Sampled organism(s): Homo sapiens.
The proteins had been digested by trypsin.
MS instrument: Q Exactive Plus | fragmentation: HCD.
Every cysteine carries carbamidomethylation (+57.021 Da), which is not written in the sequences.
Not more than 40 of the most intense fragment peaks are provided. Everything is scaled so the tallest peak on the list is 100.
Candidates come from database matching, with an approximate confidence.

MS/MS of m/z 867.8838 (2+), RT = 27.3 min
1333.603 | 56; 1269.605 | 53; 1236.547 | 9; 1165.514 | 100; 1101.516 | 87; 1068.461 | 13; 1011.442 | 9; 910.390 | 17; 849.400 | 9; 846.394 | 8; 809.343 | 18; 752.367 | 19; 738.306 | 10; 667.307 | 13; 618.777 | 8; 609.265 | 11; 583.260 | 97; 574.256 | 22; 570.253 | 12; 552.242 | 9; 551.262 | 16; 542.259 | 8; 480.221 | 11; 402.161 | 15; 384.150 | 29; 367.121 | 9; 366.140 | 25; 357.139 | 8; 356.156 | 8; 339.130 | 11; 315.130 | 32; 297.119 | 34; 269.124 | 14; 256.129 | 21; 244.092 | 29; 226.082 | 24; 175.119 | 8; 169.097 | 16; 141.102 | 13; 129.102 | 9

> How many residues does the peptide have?
Its length is 17 residues.

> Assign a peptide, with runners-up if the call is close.
ENASPAPGTTAEEAM(+15.99)SR
Certainty: 0.99
Lower-ranked matches: none

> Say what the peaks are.
y11 1165.514 | y11++ 583.260 | y11-CH4SO 1101.516 | y13 1333.603 | y13-CH4SO 1269.605 | b3-H2O 297.119 | b3 315.130 | b4-H2O 384.150 | b2 244.092 | b2-H2O 226.082 | y11-H2O++ 574.256 | ASP internal 256.129 | y7 809.343 | y8 910.390 | y11-CH4SO++ 551.262 | PA internal 169.097 | b4 402.161 | b7 667.307 | y10 1068.461 | PA-CO internal 141.102 | b6 570.253 | y4 480.221 | y5 609.265 | y6 738.306 | y12 1236.547 | b6-H2O 552.242 | y9 1011.442 | y1 175.119 | y12++ 618.777 | a6 542.259 | y8-CH4SO 846.394

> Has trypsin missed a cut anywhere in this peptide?
None present.